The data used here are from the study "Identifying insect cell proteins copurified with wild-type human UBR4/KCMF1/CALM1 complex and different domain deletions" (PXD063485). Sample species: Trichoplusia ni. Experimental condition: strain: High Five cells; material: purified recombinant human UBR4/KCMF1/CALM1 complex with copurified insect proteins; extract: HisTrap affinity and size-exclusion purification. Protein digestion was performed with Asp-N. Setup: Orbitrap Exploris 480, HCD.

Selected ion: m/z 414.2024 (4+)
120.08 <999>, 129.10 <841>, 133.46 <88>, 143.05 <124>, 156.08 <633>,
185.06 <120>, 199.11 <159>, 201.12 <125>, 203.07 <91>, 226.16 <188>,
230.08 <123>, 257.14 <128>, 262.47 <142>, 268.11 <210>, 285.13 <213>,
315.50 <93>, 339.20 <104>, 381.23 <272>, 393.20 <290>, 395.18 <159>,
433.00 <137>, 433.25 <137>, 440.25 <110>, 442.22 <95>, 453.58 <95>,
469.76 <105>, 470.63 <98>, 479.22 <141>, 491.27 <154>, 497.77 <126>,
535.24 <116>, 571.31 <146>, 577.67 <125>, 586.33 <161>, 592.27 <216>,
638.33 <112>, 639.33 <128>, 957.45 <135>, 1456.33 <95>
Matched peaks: 156.08: y1; 381.23: y3; 638.33: y5; 393.20: y6^2; 262.47: y6^3; 957.45: y8; 479.22: y8^2; 592.27: y10^2; 395.18: y10^3; 230.08: b2; 491.27: y4-18; 535.24: y9-17^2; 226.16: int(KP); 120.08: immonium F
Proposed peptide: DNLKPEGDFEQPKH
Conf.: 99%
PTMs: none
Elemental formula: C72H108N20O25
Mass error: +0.6 ppm
Share of listed intensity explained: 49%
Protein's organism: Trichoplusia ni
Order not shown by the fragments: D1-N2, L3-K4, P5-E6, G7-D8, E10-Q11, P12-K13